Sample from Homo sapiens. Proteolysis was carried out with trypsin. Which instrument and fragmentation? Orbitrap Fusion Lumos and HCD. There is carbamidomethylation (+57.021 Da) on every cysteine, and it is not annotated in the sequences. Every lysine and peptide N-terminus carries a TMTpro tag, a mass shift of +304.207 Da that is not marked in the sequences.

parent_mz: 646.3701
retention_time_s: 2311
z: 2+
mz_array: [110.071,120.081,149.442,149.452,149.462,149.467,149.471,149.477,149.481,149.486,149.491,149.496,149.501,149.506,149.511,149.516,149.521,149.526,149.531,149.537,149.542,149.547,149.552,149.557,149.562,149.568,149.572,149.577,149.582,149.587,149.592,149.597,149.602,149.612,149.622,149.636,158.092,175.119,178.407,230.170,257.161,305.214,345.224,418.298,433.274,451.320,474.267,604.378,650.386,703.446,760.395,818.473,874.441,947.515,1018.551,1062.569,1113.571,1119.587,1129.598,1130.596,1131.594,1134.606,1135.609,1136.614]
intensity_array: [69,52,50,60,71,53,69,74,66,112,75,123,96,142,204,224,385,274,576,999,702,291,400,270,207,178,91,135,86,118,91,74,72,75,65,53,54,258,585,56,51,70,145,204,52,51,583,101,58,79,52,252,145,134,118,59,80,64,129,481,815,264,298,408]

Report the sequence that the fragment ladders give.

Precursor (2+) at m/z 646.3701: neutral mass 1290.726 Da.

We read the y series from the C-terminus, starting from water plus a proton (19.018):
y1 175.119: +156.101 = R
y3 345.224: +170.105 = a gap consistent with A + V, or G + L/I
y4 474.267: +129.043 = E
y ion 874.441: +400.174 = an unread stretch
Last y ion to MH+: 417.29 = L/I with the terminal +304.21

b series, read from the N-terminus, beginning at a proton (1.007):
b1 418.298: +417.291 = L/I with the terminal +304.21
b2 604.378: +186.080 = W
b3 703.446: +99.068 = V
b4 818.473: +115.027 = D
b5 947.515: +129.042 = E
b6 1018.551: +71.036 = A
MH+ less water exceeds the last b ion by 255.17, corresponding to a gap consistent with R + V

b 1018.551 plus y 175.119 differs from the neutral mass plus two protons by 99.07 = V

The peptide that matches is LWVDEAVR, with a calculated mass of 1290.726 Da. These steps cannot tell L from I.

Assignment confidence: high
Ions assigned: 474.27 = y4; 175.12 = y1; 818.47 = b4; 418.30 = b1; 874.44 = y7; 345.22 = y3; 947.52 = b5; 1018.55 = b6; 604.38 = b2; 703.45 = b3; 305.21 = intact tag; 158.09 = y1-NH3; 257.16 = y2-NH3